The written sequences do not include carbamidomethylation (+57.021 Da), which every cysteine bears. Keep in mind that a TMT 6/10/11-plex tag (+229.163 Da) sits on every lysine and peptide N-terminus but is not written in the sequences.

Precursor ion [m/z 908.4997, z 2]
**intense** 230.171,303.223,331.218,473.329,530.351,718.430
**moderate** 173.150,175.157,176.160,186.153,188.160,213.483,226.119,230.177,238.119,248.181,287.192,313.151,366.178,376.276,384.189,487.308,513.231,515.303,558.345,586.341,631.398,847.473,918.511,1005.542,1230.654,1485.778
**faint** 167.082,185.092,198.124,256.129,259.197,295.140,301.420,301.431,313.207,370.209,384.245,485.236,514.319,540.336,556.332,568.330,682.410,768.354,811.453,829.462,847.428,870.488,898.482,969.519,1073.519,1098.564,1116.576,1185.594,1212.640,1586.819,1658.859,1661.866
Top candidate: TPSAPQSAESTGPK, 99%
Modifications: only the fixed ones
Precursor error: +3.8 ppm
Matched intensity: 79%
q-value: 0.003
Stretches of unproven order: P2-S3, P5-Q6
Labelled peaks:
y1	376.28
y2	473.33
y3	530.35
y4	631.40
y5	718.43
y6	847.47
y7	918.51
y8	1005.54
y10	1230.65
y13	1485.78
b1	331.22
b3	515.30
b4	586.34
b6	811.45
b7	898.48
b8	969.52
b9	1098.56
b10	1185.59
y6-H2O	829.46
y9-NH3	1116.58
y10-H2O	1212.64
b4-H2O	568.33
a1	303.22
a3	487.31
a4	558.35
a7	870.49
int PS-H2O	167.08
int PS	185.09
int PQ-CO	198.12
int PQ	226.12
int PSA-H2O	238.12
int PSA	256.13
int PQS-H2O	295.14
int PQS	313.15
int SAPQ	384.19
int PQSAE	513.23
cleaved tag	230.17

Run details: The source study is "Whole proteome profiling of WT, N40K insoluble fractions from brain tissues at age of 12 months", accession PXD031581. The sample was prepared from Mus musculus. Conditions of this sample: run type: fraction series; material: hippocampus; time: 12 months of age; extract: RIPA-insoluble fraction (8 M urea, 2% SDS); tmt mix: wild type and N40K transgenic; fraction: 35. The digestion used trypsin. These are HCD spectra acquired on Q Exactive HF.